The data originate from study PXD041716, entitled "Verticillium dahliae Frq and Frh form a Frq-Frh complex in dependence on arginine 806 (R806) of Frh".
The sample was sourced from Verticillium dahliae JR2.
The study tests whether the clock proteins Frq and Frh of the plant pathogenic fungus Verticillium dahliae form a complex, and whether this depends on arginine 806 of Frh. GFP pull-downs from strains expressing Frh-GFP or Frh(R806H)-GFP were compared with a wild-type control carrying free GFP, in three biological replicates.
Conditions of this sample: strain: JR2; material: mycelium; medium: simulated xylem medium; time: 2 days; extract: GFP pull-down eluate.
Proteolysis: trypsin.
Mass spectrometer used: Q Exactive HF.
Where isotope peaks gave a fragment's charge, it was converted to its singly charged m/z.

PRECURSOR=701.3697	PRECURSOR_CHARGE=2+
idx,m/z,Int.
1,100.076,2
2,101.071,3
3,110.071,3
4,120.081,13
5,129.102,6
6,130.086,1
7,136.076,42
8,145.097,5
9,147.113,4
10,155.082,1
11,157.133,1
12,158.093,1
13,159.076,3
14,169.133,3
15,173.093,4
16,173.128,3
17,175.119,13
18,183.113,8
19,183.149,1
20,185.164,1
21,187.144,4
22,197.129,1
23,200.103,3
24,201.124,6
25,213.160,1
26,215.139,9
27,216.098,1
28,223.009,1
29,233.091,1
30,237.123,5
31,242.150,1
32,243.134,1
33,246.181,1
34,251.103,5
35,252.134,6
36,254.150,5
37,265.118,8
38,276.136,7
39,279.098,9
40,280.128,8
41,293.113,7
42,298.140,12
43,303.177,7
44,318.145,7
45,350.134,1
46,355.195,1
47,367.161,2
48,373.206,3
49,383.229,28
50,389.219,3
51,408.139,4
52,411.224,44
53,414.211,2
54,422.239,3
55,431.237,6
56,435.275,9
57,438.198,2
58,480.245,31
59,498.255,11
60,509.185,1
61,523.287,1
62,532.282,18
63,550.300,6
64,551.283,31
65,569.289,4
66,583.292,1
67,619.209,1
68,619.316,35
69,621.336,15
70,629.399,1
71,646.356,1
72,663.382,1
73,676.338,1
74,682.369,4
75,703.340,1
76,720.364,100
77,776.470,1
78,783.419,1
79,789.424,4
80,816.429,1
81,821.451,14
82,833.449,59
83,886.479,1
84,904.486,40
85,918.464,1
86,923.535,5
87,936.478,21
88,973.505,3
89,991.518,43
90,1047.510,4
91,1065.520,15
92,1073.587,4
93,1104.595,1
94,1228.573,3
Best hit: [-17.0265]-QSVLSAITSTQQR
Confidence: 99%
Mods: cyclisation to pyroglutamate on the N-terminus | Molecular formula: C58H100N18O22 | Calculated monoisotopic mass: 1400.7260 Da | Explained intensity: 66% | Bond coverage: 10 of 12 | Observed mass: 1400.725 Da
Identified fragments:
175.119: y1
303.177: y2
431.237: y3
532.282: y4
619.316: y5
720.364: y6
833.449: y7
904.486: y8
991.518: y9
1104.595: y10
298.140: b3
411.224: b4
498.255: b5
569.289: b6
783.419: b8
158.093: y1-NH3
414.211: y3-NH3
703.340: y6-NH3
816.429: y7-NH3
886.479: y8-H2O
973.505: y9-H2O
280.128: b3-H2O
480.245: b5-H2O
551.283: b6-H2O
383.229: a4
159.076: internal SA
173.128: internal LS-CO
183.113: internal LS-H2O
185.164: internal VL-CO
187.144: internal IT-CO
197.129: internal IT-H2O
201.124: internal LS
213.160: internal VL
215.139: internal IT
373.206: internal SAIT
101.071: Imm-Q